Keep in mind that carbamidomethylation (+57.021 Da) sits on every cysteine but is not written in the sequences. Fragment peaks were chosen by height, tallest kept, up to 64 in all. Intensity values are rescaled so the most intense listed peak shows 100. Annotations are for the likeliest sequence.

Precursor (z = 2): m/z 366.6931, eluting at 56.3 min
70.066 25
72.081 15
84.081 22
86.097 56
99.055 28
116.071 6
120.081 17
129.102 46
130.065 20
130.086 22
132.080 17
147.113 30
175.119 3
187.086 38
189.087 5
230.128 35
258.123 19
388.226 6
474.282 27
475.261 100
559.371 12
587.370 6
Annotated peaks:
y1 +R	175.119
y4 +GVG	388.226
y5 +S	475.261
b2 +AW	258.123
a2	230.128
imm(V)	72.081
Assignment: AWSGVGR (very likely)
Modifications: none; Precursor mass error: +0.2 ppm; Backbone bonds with an ion: 3 of 6; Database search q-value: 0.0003; Protein: Lipoprotein (PP_1238, Q88NH1); Residues: 269-275; Neutral mass: 731.372 Da

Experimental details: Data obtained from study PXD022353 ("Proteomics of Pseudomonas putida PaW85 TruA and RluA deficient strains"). The biological material was derived from Pseudomonas putida KT2440. Sample details: strain: PaW85 (KT2440 isogenic); material: whole cells; genotype: truA deletion; medium: M9 glucose + casamino acids; time: mid-log phase. Protein cleavage by trypsin. Instrument | LTQ Orbitrap XL.